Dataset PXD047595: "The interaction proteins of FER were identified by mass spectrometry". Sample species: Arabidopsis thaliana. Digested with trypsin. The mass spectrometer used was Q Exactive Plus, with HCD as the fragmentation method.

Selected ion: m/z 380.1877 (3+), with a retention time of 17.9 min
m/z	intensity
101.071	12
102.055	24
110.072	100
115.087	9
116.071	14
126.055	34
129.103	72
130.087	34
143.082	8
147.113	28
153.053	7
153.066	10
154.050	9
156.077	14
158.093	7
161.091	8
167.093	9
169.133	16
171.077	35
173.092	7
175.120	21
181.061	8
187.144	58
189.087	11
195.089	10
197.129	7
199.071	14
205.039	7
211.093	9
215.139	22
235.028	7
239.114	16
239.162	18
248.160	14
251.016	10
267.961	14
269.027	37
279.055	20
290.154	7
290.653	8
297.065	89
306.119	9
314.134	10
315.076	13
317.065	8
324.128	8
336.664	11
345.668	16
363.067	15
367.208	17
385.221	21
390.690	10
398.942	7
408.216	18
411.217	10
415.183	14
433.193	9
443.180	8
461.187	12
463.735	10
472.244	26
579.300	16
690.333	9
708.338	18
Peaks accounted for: a1 at 102.055 | imm H at 110.072 | y2-NH3 2+ at 116.071 | y1-H2O at 129.103 | y1-NH3 at 130.087 | y1 at 147.113 | a2 at 189.087 | b2-H2O at 199.071 | y2 at 248.160 | y5 2+ at 290.154 | internal EGH-H2O at 306.119 | internal EGH at 324.128 | y6-H2O 2+ at 345.668 | y3-H2O at 367.208 | y3 at 385.221 | y7 2+ at 411.217 | internal GHHT at 433.193 | internal EGHH at 461.187 | y5 at 579.300 | y6-H2O at 690.333 | y6 at 708.338
Peptide call: ESTLEGHHTK
Estimated probability: 0.99
PTMs: none; Theoretical neutral mass: 1137.5415 Da; Error: -0.2 ppm; Share of listed intensity explained: 40%; Bonds covered: 6 of 9; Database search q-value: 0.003; Neutral mass: 1137.541 Da